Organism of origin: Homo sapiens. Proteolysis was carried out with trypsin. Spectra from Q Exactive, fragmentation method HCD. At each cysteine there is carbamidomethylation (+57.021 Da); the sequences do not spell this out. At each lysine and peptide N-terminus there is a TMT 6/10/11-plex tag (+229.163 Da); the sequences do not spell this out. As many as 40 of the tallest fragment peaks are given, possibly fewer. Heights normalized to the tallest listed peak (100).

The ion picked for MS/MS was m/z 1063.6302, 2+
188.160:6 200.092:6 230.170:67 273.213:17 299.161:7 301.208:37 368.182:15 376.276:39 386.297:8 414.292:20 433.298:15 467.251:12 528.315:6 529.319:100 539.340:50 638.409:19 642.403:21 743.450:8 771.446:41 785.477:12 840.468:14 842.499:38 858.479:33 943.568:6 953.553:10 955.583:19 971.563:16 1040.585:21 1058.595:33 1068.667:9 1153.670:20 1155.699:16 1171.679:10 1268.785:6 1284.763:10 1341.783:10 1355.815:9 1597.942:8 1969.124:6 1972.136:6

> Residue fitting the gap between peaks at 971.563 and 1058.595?
The match is serine (S): gap 87.032, residue mass 87.032.

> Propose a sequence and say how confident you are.
ALDLESLSLLGFVYK (confident, 99%)

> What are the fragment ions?
* 529.319 = b_3
* 230.170 = intact tag
* 539.340 = y_2
* 771.446 = b_5
* 376.276 = y_1
* 842.499 = y_5
* 301.208 = b_1
* 1058.595 = b_8
* 858.479 = b_6
* 642.403 = b_4
* 1040.585 = b_8-H2O
* 1153.670 = b_9-H2O
* 414.292 = b_2
* 638.409 = y_3
* 955.583 = y_6
* 273.213 = a_1
* 971.563 = b_7
* 1155.699 = y_8
* 840.468 = b_6-H2O
* 785.477 = y_4
* 1284.763 = b_10
* 1171.679 = b_9
* 1341.783 = b_11
* 953.553 = b_7-H2O
* 1355.815 = y_10
* 1068.667 = y_7
* 386.297 = a_2
* 743.450 = a_5
* 1597.942 = y_12
* 943.568 = a_7
* 1268.785 = y_9

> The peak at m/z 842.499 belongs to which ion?
m/z 842.499 = y_5; the last 5 residues (GFVYK), charge 1+.

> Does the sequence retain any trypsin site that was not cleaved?
No site was missed.

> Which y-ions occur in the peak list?
y1, y2, y3, y4, y5, y6, y7, y8, y9, y10 and y12.

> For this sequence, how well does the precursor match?
The computed m/z is 1063.6293; the error is therefore +0.9 ppm.